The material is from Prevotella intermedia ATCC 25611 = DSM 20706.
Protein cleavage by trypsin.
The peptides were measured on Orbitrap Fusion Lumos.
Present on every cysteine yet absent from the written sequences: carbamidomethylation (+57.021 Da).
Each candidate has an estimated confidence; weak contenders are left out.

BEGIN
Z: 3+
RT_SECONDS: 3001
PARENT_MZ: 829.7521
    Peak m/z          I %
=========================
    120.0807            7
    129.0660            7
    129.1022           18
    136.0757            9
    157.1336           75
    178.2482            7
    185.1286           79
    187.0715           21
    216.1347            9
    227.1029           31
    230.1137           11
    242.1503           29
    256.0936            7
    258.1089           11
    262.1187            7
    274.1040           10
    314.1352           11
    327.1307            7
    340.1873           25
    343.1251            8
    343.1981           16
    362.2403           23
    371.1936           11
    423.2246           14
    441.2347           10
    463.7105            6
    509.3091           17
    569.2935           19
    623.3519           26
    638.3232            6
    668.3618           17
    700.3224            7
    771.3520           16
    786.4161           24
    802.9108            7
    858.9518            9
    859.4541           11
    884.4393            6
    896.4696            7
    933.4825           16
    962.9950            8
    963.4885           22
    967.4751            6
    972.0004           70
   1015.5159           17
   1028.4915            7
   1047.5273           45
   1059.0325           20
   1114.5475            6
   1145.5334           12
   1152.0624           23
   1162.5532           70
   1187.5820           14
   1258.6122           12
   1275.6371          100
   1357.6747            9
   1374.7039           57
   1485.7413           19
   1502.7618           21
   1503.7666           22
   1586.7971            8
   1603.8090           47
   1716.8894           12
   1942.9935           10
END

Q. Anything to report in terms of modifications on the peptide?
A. Nope.

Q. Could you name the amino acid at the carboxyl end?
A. Lysine, written K.

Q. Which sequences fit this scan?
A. IAGESSPELTQVIDNFYNFSKK (0.99)

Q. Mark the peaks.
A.
| m/z | ion |
|---|---|
| 362.2403 | y3 +SKK |
| 509.3091 | y4 +F |
| 623.3519 | y5 +N |
| 786.4161 | y6 +Y |
| 933.4825 | y7 +F |
| 1047.5273 | y8 +N |
| 1162.5532 | y9 +D |
| 1275.6371 | y10 +I |
| 638.3232 | y10 2+ |
| 1374.7039 | y11 +V |
| 1502.7618 | y12 +Q |
| 1603.8090 | y13 +T |
| 1716.8894 | y14 +L |
| 858.9518 | y14 2+ |
| 1942.9935 | y16 +PE |
| 972.0004 | y16 2+ |
| 1015.5159 | y17 2+ +S |
| 1059.0325 | y18 2+ +S |
| 1152.0624 | y20 2+ +GE |
| 1187.5820 | y21 2+ +A |
| 185.1286 | b2 +IA |
| 242.1503 | b3 +G |
| 371.1936 | b4 +E |
| 771.3520 | b8 |
| 884.4393 | b9 +L |
| 129.1022 | y1-H2O |
| 1145.5334 | y9-NH3 |
| 1258.6122 | y10-NH3 |
| 1357.6747 | y11-NH3 |
| 1485.7413 | y12-NH3 |
| 1586.7971 | y13-NH3 |
| 962.9950 | y16-H2O 2+ |
| 963.4885 | y16-NH3 2+ |
| 1114.5475 | y19-H2O 2+ |
| 967.4751 | b10-H2O |
| 157.1336 | a2 |
| 343.1981 | a4 |
| 129.0660 | int AG |
| 187.0715 | int GE |
| 216.1347 | int SK |
| 227.1029 | int PE |
| 230.1137 | int TQ |
| 256.0936 | int GES-H2O |
| 258.1089 | int AGE |
| 262.1187 | int NF |
| 274.1040 | int GES |
| 314.1352 | int SPE |
| 340.1873 | int PEL |
| 441.2347 | int PELT |
| 569.2935 | int PELTQ |
| 668.3618 | int PELTQV |
| 120.0807 | immonium F |
| 136.0757 | immonium Y |
| 859.4541 | y14 2+ 13C |
| 1503.7666 | y12 13C |